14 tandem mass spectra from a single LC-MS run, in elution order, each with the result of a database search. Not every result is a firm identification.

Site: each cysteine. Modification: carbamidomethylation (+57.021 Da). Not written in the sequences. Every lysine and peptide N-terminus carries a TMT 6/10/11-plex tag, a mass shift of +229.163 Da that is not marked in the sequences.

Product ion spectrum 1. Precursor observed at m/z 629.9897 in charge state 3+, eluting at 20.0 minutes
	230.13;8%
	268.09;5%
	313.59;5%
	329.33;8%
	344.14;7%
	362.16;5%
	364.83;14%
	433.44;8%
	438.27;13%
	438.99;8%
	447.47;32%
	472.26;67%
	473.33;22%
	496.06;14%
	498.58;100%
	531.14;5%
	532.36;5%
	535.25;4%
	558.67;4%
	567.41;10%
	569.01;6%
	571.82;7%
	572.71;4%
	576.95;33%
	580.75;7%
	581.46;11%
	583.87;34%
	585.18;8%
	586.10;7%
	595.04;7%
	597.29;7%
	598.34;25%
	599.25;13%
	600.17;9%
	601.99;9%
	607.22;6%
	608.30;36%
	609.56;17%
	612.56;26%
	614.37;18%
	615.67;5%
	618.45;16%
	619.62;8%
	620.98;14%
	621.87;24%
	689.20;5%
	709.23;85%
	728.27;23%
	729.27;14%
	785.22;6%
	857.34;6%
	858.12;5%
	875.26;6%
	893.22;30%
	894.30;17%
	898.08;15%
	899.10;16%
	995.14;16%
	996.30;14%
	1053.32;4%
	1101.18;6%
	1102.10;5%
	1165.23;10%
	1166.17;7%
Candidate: NQPGPP[+15.9949]GPP[+15.9949]GPP[+15.9949]GSAGAR
Match probability: 0.35
Alternatives: NQPGPP[+15.9949]GPP[+15.9949]GP[+15.9949]PGSAGAR [0.30]; another sequence or form [0.35]
Same sequence; the site is what is uncertain.
Fragment ions, taking the likeliest candidate: 728.27 (y8) | 785.22 (y9) | 898.08 (y10) | 995.14 (y11) | 498.58 (y11^2) | 1165.23 (y13) | 709.23 (y16^2) | 344.14 (b1) | 472.26 (b2) | 569.01 (b3) | 893.22 (b7) | 580.75 (b10^2) | 857.34 (b17^2) | 875.26 (b7-H2O) | 473.33 (b2 iso1) | 894.30 (b7 iso1) | 1166.17 (y13 iso1)

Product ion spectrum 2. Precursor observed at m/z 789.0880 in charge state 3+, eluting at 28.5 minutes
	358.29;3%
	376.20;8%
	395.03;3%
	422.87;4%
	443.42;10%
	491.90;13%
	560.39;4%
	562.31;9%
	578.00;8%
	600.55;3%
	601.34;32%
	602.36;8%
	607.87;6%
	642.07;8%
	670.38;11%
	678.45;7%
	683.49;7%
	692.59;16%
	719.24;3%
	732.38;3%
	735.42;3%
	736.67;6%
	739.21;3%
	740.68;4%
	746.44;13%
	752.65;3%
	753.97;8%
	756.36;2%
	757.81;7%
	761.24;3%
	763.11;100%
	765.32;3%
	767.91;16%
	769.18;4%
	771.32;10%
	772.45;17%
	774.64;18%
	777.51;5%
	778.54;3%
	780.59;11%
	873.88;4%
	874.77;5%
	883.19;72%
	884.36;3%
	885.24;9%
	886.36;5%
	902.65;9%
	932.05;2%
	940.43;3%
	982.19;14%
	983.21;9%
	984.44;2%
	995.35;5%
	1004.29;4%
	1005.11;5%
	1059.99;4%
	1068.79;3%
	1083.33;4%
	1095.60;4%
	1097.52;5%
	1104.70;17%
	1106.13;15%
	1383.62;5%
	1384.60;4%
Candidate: QGAN[+0.9840]SRPVNQTPPPEGEK
Match probability: 0.95
Fragment ions: 376.20 (y1) | 562.31 (y3) | 885.24 (y6) | 443.42 (y6^2) | 982.19 (y7) | 491.90 (y7^2) | 883.19 (y14^2) | 940.43 (y15^2) | 601.34 (b4) | 578.00 (b9^2) | 642.07 (b10^2) | 1383.62 (b11) | 692.59 (b11^2) | 902.65 (b15^2) | 771.32 (y5-NH3) | 780.59 (b13-H2O^2) | 670.38 (b5-H2O or y17^3) | 602.36 (b4 iso1) | 886.36 (y6 iso1) | 983.21 (y7 iso1) | 1384.60 (b11 iso1)

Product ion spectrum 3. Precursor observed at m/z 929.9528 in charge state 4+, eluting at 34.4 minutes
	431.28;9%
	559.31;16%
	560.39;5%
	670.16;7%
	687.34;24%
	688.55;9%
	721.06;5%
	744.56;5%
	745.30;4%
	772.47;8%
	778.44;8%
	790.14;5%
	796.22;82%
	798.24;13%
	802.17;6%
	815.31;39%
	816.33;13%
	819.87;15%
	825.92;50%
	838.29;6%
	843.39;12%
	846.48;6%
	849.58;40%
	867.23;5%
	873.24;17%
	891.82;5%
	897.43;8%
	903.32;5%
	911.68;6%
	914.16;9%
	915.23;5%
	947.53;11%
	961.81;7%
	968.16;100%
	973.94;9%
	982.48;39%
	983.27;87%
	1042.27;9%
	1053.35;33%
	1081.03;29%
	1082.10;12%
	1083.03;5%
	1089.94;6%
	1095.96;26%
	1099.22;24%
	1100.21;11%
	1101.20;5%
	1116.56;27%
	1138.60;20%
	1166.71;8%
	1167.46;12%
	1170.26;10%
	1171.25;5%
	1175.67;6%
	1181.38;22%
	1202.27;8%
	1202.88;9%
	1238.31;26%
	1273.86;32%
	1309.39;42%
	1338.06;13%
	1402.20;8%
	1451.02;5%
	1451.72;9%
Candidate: GGAGGSPGSSSGSGSSREDSAPVATAAAAGQVQQQQQR picked at isotope +1
Match probability: 0.99
Fragment ions: 431.28 (y3) | 559.31 (y4) | 687.34 (y5) | 815.31 (y6) | 1042.27 (y8) | 778.44 (y15^2) | 1175.67 (b13) | 846.48 (b18^2) | 947.53 (b20^2) | 983.27 (b21^2) | 1081.03 (b23^2) | 1116.56 (b24^2) | 1167.46 (b25^2) | 1202.88 (b26^2) | 1238.31 (b27^2) | 1273.86 (b28^2) | 1309.39 (b29^2) | 1338.06 (b30^2) | 1451.02 (b32^2) | 798.24 (y6-NH3) | 897.43 (y7-NH3) | 973.94 (b21-H2O^2) | 560.39 (y4 iso1) | 816.33 (y6 iso1)

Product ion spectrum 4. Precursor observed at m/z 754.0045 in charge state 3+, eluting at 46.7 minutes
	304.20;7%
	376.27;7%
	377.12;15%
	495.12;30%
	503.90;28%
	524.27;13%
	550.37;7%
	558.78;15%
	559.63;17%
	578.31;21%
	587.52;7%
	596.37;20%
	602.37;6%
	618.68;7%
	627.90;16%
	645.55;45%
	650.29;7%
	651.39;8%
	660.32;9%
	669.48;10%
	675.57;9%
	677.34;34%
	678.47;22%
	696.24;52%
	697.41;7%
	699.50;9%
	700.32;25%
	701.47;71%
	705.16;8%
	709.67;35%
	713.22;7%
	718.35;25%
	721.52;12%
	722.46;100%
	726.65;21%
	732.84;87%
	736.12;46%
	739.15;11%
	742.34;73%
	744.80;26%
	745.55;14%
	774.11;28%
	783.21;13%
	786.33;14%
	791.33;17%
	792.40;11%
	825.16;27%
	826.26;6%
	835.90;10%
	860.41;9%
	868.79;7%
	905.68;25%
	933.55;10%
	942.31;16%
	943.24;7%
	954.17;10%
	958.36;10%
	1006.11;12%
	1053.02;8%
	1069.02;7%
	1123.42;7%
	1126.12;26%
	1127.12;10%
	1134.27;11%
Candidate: NSFVNNTQGDEEN[+0.9840]GFSDR
Match probability: 0.95
Fragment ions: 377.12 (y3) | 524.27 (y4) | 696.24 (y6) | 825.16 (y7) | 627.90 (y11^2) | 578.31 (b3) | 677.34 (b4) | 791.33 (b5) | 596.37 (b9^2) | 718.35 (b11^2) | 868.79 (b14^2) | 942.31 (b15^2) | 618.68 (y11-H2O^2) | 660.32 (b4-NH3) | 933.55 (b15-H2O^2) | 550.37 (a3) | 697.41 (y6 iso1) | 826.26 (y7 iso1)

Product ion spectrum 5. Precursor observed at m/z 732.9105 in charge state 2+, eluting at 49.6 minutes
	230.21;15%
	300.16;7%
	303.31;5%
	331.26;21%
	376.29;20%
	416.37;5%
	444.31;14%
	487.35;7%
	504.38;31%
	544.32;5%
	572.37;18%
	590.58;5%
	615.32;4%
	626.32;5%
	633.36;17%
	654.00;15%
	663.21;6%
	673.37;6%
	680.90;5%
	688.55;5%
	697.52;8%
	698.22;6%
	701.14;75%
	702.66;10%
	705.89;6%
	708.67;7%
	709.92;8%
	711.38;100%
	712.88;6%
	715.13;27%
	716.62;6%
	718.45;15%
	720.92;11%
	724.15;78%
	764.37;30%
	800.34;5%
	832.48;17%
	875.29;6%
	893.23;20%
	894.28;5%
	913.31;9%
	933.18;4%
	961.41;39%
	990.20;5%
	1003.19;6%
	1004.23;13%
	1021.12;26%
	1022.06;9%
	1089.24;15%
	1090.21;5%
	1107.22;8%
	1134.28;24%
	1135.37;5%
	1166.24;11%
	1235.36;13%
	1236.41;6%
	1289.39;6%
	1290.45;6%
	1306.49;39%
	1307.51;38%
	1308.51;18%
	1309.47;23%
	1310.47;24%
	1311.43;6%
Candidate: TIQEMQ[+0.9840]QK
Match probability: 0.99
Fragment ions: 376.29 (y1) | 504.38 (y2) | 633.36 (y3) | 764.37 (y4) | 893.23 (y5) | 331.26 (b1) | 444.31 (b2) | 572.37 (b3) | 701.14 (b4) | 832.48 (b5) | 961.41 (b6) | 487.35 (y2-NH3) | 615.32 (y3-H2O) | 875.29 (y5-H2O) | 303.31 (a1) | 416.37 (a2) | 544.32 (a3) | 673.37 (a4) | 724.15 (prec-H2O^2) | 894.28 (y5 iso1)

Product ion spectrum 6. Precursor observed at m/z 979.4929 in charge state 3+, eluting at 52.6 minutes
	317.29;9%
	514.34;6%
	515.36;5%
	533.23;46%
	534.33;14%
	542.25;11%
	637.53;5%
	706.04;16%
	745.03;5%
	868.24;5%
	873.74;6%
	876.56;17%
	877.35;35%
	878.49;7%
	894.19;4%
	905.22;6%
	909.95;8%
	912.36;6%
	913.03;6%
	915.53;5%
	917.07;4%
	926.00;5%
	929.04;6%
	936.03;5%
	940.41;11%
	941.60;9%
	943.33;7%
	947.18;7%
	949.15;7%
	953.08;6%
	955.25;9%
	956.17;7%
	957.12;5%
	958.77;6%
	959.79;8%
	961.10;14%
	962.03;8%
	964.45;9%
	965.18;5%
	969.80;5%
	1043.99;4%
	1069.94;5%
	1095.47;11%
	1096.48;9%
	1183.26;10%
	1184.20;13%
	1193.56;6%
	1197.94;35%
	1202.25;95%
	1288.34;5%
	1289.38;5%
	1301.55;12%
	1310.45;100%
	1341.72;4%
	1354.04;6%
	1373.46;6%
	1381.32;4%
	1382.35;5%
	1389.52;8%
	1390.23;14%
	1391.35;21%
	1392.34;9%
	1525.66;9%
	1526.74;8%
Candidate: SPGAPSAGEAEARPSPSTTPLPDSSPSR picked at isotope +1
Match probability: 0.90
Fragment ions: 533.23 (y5) | 955.25 (y9) | 1341.72 (y13) | 1525.66 (y15) | 877.35 (y17^2) | 1069.94 (y21^2) | 1197.94 (y24^2) | 1310.45 (y27^2) | 317.29 (b1) | 542.25 (b4) | 940.41 (b18^2) | 1202.25 (b23^2) | 1289.38 (b25^2) | 1381.32 (b27^2) | 706.04 (b13^2 or y14-H2O^2) | 1301.55 (y27-NH3^2 or y27-H2O^2) | 534.33 (y5 iso1) | 956.17 (y9 iso1) | 1526.74 (y15 iso1)

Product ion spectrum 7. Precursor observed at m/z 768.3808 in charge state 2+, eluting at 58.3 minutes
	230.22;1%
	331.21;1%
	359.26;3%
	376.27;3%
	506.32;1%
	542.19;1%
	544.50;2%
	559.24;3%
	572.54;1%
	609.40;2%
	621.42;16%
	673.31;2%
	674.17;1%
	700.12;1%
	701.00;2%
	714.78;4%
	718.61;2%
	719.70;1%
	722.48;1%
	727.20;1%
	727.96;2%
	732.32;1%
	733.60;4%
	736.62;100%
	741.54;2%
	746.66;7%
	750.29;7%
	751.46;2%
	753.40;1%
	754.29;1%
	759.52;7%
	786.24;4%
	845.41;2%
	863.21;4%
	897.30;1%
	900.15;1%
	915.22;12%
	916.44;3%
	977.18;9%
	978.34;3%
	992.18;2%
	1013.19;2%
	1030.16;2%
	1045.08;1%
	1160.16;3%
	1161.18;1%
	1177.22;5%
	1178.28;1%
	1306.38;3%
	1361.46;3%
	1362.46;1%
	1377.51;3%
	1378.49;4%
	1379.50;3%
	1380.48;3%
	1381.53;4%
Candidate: EFDELNPSAQ[+0.9840]R
Match probability: 0.95
Fragment ions: 559.24 (y5) | 673.31 (y6) | 786.24 (y7) | 915.22 (y8) | 1177.22 (y10) | 359.26 (b1) | 621.42 (b3) | 750.29 (b4) | 863.21 (b5) | 977.18 (b6) | 1361.46 (b10) | 1013.19 (y9-NH3) | 674.17 (y6 iso1) | 751.46 (b4 iso1) | 978.34 (b6 iso1) | 1178.28 (y10 iso1) | 1362.46 (b10 iso1)

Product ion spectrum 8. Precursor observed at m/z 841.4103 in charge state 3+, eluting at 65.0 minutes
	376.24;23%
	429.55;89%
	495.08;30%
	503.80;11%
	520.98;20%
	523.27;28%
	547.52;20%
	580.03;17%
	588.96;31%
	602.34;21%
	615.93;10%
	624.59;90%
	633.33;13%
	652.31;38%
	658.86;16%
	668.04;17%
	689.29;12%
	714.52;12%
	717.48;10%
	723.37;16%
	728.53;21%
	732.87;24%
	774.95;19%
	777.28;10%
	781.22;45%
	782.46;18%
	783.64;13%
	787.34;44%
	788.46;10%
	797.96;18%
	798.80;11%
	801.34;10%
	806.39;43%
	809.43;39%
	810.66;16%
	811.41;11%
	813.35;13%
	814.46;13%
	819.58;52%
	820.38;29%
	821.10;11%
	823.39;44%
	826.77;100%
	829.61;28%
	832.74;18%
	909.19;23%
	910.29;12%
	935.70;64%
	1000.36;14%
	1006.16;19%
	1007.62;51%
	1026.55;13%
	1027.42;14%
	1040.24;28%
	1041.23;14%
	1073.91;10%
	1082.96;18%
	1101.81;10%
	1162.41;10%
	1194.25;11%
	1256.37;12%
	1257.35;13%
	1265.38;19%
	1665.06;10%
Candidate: SATLSSTESTASEMQEEM[+15.9949]K picked at isotope +1
Match probability: 0.95
Fragment ions: 376.24 (y1) | 523.27 (y2) | 652.31 (y3) | 781.22 (y4) | 520.98 (y6^2) | 602.34 (b4) | 689.29 (b5) | 547.52 (b9^2) | 633.33 (b11^2) | 935.70 (b16^2) | 1073.91 (b18^2) | 588.96 (b10-H2O^2) | 624.59 (b11-H2O^2) | 668.04 (b12-H2O^2) | 797.96 (b14-H2O^2)

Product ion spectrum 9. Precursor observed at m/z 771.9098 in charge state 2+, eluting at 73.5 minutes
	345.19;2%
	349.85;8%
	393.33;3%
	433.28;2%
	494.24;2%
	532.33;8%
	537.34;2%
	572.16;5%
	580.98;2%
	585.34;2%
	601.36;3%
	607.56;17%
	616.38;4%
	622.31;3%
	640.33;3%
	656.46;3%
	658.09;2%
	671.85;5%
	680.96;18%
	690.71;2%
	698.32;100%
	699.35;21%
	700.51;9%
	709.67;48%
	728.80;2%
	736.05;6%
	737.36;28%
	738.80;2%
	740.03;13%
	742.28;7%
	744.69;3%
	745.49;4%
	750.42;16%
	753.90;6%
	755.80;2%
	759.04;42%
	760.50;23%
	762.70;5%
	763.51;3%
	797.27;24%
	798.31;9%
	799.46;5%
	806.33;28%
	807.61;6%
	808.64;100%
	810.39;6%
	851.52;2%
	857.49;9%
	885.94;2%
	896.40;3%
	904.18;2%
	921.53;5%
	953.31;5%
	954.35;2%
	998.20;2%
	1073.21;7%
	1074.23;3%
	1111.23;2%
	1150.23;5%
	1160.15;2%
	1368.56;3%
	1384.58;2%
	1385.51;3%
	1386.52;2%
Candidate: YTQN[+0.9840]NFITGVR
Match probability: 0.80
Alternatives: another sequence or form [0.20]
Fragment ions: 806.33 (y7) | 921.53 (y8) | 393.33 (b1) | 494.24 (b2) | 622.31 (b3) | 737.36 (b4) | 851.52 (b5) | 1368.56 (b10)

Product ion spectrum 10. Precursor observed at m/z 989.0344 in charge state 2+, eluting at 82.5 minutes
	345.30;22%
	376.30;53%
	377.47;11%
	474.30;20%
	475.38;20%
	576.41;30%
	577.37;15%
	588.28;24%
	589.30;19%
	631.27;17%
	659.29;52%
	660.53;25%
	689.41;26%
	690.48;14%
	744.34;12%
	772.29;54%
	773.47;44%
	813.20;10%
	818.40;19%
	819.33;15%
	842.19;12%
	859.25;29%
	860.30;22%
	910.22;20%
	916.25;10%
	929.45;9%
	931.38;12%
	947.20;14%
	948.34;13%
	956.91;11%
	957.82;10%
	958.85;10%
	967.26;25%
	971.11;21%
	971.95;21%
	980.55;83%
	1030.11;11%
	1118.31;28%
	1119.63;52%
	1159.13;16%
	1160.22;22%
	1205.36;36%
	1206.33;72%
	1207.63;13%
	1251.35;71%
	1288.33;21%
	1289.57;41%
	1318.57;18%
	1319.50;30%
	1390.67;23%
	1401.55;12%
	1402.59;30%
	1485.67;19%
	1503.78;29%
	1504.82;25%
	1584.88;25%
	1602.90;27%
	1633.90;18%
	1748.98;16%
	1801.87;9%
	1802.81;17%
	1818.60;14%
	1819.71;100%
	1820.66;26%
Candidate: DENALSGNEELTVK
Match probability: 0.99
Fragment ions: 376.30 (y1) | 576.41 (y3) | 689.41 (y4) | 818.40 (y5) | 1205.36 (y9) | 1318.57 (y10) | 1503.78 (y12) | 345.30 (b1) | 474.30 (b2) | 588.28 (b3) | 659.29 (b4) | 772.29 (b5) | 859.25 (b6) | 916.25 (b7) | 1401.55 (b11) | 929.45 (y6-H2O) | 842.19 (b6-NH3) | 631.27 (a4) | 744.34 (a5) | 1485.67 (b12-NH3 or y12-H2O) | 377.47 (y1 iso1) | 577.37 (y3 iso1) | 690.48 (y4 iso1) | 1504.82 (y12 iso1)

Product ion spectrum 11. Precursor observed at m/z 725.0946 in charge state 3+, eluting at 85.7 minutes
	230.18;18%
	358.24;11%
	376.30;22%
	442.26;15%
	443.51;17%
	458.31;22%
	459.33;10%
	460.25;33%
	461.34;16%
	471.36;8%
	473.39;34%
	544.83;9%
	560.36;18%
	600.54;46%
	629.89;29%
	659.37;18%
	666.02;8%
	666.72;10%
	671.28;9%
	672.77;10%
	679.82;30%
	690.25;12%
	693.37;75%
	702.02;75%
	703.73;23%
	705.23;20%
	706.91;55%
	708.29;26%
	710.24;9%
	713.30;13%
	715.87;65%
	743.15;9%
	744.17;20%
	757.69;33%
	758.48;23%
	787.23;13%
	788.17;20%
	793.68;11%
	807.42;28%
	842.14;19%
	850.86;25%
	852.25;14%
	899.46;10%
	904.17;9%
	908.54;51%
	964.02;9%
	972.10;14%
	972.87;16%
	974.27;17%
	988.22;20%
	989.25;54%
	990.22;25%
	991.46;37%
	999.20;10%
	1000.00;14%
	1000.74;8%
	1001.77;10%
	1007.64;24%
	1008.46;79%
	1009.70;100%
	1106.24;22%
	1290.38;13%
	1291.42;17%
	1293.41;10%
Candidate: QIEELKGQ[+0.9840]EVSPK
Match probability: 0.95
Fragment ions: 376.30 (y1) | 473.39 (y2) | 560.36 (y3) | 659.37 (y4) | 666.72 (y8^2) | 852.25 (y11^2) | 908.54 (y12^2) | 358.24 (b1) | 471.36 (b2) | 693.37 (b8^2) | 757.69 (b9^2) | 807.42 (b10^2) | 842.14 (b11-H2O^2) | 443.51 (a2) | 600.54 (b6^2 or b3)

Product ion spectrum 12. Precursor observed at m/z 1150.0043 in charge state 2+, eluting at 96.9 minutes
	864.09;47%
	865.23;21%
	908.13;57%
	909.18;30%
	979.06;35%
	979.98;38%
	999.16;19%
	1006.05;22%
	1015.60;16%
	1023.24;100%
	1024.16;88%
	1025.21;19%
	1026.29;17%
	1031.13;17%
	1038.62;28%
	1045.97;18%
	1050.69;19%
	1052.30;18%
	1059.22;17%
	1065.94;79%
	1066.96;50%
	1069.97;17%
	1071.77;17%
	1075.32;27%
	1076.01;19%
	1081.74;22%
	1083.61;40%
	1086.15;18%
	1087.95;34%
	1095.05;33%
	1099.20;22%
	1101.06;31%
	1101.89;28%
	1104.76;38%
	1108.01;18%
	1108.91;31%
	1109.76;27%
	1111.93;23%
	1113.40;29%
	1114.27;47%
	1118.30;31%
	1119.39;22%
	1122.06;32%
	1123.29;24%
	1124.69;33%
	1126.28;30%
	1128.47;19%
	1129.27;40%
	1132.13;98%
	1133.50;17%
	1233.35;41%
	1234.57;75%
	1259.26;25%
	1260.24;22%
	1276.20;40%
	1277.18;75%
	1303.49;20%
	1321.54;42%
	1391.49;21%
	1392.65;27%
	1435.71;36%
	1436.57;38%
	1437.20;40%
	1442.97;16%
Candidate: no confident match

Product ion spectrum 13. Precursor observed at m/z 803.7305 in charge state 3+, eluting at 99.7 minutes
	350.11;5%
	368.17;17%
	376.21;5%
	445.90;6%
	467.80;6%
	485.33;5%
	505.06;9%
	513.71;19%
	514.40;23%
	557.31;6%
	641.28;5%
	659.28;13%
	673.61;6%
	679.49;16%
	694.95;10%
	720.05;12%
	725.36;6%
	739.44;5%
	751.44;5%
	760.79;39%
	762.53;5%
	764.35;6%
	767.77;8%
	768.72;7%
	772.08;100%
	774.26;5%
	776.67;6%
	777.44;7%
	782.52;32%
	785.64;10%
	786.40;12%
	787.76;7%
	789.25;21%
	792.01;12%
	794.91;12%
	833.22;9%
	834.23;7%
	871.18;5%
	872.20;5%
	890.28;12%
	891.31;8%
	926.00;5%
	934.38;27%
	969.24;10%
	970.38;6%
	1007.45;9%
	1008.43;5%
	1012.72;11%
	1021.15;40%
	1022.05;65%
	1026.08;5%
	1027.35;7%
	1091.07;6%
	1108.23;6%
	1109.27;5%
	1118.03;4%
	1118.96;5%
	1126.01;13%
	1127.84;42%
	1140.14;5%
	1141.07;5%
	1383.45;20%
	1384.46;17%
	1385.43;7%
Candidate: QAQYLGMSCDGPFKPDH
Match probability: 0.99
Fragment ions: 368.17 (y3) | 725.36 (y4) | 969.24 (y6) | 513.71 (y7^2) | 694.95 (y10^2) | 789.25 (y12^2) | 720.05 (b4) | 833.22 (b5) | 890.28 (b6) | 1108.23 (b8) | 1383.45 (b10) | 1127.84 (b16^2) | 1012.72 (b14-H2O^2 or b14-NH3^2) | 1021.15 (b14^2 or b7) | 891.31 (b6 iso1) | 970.38 (y6 iso1) | 1384.46 (b10 iso1)

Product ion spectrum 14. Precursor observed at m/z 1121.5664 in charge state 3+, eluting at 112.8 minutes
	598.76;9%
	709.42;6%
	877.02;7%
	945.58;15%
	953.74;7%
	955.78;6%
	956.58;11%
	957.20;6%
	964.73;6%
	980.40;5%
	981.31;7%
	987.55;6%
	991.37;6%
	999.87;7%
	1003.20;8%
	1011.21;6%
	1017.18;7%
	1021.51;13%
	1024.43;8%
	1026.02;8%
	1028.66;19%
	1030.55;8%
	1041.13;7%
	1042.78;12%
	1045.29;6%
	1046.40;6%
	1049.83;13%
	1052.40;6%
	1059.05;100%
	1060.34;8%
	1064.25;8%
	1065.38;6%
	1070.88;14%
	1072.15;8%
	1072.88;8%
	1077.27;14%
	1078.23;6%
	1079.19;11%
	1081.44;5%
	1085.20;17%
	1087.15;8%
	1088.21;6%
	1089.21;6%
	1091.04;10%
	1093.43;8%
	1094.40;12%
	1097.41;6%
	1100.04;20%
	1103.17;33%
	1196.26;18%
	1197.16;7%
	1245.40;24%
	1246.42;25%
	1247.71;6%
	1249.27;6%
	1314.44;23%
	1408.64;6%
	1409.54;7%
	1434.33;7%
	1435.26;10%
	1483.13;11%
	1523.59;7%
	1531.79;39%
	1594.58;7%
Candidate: APPPPPVSSGEPPTLGENPDGLSQEQLEHR picked at isotope +1
Match probability: 0.35
Alternatives: APPPPPVSSGEPPTLGEN[+0.9840]PDGLSQEQLEHR [0.15]; another sequence or form [0.50]
The 1 Da shift has two readings: isotope or deamidation.
Fragment ions, taking the likeliest candidate: 598.76 (y10^2) | 1408.64 (y12) | 1059.05 (y19^2) | 1434.33 (y27^2) | 956.58 (y27^3) | 1483.13 (y28^2) | 1021.51 (y29^3) | 1026.02 (b19^2) | 1594.58 (b29^2) | 1017.18 (b19-H2O^2) | 1103.17 (b21-H2O^2)

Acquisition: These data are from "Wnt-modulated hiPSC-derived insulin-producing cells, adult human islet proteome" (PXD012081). The sample comes from Homo sapiens. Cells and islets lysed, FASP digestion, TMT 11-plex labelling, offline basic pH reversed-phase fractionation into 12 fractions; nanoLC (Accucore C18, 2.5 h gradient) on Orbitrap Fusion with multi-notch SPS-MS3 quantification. Experimental condition: run type: fraction series; material: hiPSC-derived pancreatic endocrine cells and adult pancreatic islets (mixed in TMT pool); extract: basic pH reversed-phase peptide fraction. The protein sample was treated with trypsin for digestion. Fragment spectra were generated by CID and measured on Orbitrap Fusion. The fragment scans are low resolution (about ±0.5 m/z).